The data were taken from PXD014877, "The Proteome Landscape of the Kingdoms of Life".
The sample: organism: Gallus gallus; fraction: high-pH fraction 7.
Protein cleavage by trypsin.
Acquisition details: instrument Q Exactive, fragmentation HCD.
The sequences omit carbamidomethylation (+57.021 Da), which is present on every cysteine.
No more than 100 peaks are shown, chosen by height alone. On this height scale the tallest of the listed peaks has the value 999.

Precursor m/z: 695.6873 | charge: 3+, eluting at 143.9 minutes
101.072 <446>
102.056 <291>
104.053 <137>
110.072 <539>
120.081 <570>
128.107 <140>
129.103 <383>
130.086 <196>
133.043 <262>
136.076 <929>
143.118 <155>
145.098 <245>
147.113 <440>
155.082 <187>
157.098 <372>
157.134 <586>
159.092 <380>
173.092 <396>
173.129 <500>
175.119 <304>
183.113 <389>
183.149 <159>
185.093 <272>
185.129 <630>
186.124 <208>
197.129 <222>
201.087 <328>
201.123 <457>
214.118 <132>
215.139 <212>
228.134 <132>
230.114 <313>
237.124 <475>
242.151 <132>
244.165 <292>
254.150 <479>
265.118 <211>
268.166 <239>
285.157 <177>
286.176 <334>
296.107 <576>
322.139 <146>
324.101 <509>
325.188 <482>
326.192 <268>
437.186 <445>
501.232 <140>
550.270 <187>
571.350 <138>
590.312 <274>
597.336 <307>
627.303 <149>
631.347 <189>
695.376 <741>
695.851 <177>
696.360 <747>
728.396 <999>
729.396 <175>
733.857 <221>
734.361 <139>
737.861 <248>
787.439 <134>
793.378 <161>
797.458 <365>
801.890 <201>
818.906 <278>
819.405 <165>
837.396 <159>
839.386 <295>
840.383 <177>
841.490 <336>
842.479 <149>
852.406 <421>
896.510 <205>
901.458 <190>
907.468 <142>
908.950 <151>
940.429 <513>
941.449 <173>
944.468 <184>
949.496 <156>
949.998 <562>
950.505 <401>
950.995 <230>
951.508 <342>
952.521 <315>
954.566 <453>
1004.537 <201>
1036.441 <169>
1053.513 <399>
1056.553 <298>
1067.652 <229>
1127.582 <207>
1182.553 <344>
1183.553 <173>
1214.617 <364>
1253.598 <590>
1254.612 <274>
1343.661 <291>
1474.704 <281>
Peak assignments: 147.113 = y1, 839.386 = y7, 940.429 = y8, 1053.513 = y9, 1182.553 = y10, 1253.598 = y11, 627.303 = y11 2+, 733.857 = y13 2+, 818.906 = y15 2+, 185.129 = b2, 286.176 = b3, 129.103 = y1-H2O, 130.086 = y1-NH3, 268.166 = b3-H2O, 157.134 = a2, 285.157 = int GIN, 322.139 = int TYG, 101.072 = immonium Q, 102.056 = immonium E, 110.072 = immonium H, 133.043 = immonium C(cam), 136.076 = immonium Y, 734.361 = y13 2+ iso1, 819.405 = y15 2+ iso1, 840.383 = y7 iso1, 1183.553 = y10 iso1, 1254.612 = y11 iso1
Possible identities:
  LATYGINVAELTGD[-18.0106]HQLCK (0.80)
Observed mass: 2084.040 Da